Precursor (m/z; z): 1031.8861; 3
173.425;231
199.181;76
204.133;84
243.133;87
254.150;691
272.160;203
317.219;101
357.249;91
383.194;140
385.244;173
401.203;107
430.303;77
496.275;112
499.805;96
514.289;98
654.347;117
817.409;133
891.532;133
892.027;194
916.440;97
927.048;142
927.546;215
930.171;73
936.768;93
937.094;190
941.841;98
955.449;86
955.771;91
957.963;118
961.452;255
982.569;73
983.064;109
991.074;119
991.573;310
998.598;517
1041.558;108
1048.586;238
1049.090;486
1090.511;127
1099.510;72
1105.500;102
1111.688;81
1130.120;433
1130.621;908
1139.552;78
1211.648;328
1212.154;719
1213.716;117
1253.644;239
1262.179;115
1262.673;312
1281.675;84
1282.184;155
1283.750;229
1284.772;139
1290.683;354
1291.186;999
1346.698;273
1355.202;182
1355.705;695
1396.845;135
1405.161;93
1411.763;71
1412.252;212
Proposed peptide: ASIIEGTYYDQAGTQVIATIPSREVLLGK, firm, 99%
Modified residues: none | Formula: C138H225N35O45 | Monoisotopic mass: 3092.6394 Da | Precursor error: -0.9 ppm | Bonds covered: 17 of 28 | Protein: Large ribosomal subunit protein uL10 (rplJ, A0A3E2V0V7) | Residues: 109-137 | Measured neutral mass: 3092.636 Da
Matched peaks: y2 at 204.133, int IE at 243.133, b3-H2O at 254.150, b3 at 272.160, y3 at 317.219, a4 at 357.249, b4 at 385.244, int IEGT at 401.203, y4 at 430.303, b5-H2O at 496.275, y9²⁺ at 499.805, b5 at 514.289, b7-H2O at 654.347, b8-H2O at 817.409, y17²⁺ at 891.532, y17²⁺ iso1 at 892.027, y18²⁺ at 927.048, y18²⁺ iso1 at 927.546, y19-NH3²⁺ at 982.569, y19-NH3²⁺ iso1 at 983.064, y19²⁺ at 991.074, y9 at 998.598, y20²⁺ at 1048.586, y20²⁺ iso1 at 1049.090, y10 at 1111.688, y21²⁺ at 1130.120, y21²⁺ iso1 at 1130.621, y22²⁺ at 1211.648, y22²⁺ iso1 at 1212.154, y23-NH3²⁺ at 1253.644, y23²⁺ at 1262.179, y23²⁺ iso1 at 1262.673, y24-H2O²⁺ at 1281.675, y24-NH3²⁺ at 1282.184, y12 at 1283.750, y24²⁺ at 1290.683, y24²⁺ iso1 at 1291.186, y25-NH3²⁺ at 1346.698, y25²⁺ at 1355.202, y13 at 1396.845, y26²⁺ at 1411.763, y26²⁺ iso1 at 1412.252

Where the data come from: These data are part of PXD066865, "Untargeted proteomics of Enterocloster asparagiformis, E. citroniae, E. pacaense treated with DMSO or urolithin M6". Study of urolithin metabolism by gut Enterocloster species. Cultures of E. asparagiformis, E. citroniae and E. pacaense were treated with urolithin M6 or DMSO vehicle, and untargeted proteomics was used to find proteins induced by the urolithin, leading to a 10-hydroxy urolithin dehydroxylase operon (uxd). Experimental condition: material: cell lysate; treatment: vehicle (DMSO); time: 4 h. The proteins were cleaved with trypsin. Source instrument: Orbitrap Fusion.